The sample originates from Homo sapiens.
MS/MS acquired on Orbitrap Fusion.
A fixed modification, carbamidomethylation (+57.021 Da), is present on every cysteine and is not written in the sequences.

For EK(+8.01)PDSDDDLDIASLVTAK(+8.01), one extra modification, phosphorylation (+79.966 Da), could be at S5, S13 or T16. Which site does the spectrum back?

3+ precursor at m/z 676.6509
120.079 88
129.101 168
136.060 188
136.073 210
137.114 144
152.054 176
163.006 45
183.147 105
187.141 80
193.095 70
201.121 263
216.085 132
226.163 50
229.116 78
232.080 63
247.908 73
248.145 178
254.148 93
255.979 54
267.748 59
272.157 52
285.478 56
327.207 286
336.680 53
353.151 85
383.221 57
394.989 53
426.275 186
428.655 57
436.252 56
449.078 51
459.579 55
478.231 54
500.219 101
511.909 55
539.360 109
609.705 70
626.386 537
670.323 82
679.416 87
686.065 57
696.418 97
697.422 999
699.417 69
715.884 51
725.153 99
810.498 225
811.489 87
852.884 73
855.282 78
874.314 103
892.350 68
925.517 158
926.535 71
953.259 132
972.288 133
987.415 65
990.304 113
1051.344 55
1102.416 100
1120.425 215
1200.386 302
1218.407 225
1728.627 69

y6 at 626.386, y7 at 697.422 and b10 at 1218.407: consistent with S5, not with S13. y3 at 327.207, y6 at 626.386 and y7 at 697.422 can be explained by S5 but not by T16. The modification is located at S5, i.e. EK(+8.01)PDS(+79.97)DDDLDIASLVTAK(+8.01).

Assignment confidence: 99%
Annotated peaks: 226.16 = y2; 327.21 = y3; 426.28 = y4; 539.36 = y5; 626.39 = y6; 697.42 = y7; 810.50 = y8; 925.52 = y9; 478.23 = b4; 990.30 = b8; 1218.41 = b10; 609.71 = b10^2+; 137.11 = y1-H2O; 679.42 = y7-H2O; 248.15 = b2-H2O; 972.29 = b8-H2O; 1120.43 = b10-H3PO4; 1200.39 = b10-H2O; 852.88 = b16-H3PO4^2+; 201.12 = internal SL; 229.12 = internal DL; 254.15 = internal IAS-H2O; 272.16 = internal IAS; 725.15 = internal PDS(+79.97)DDD; 811.49 = y8 isotope; 926.54 = y9 isotope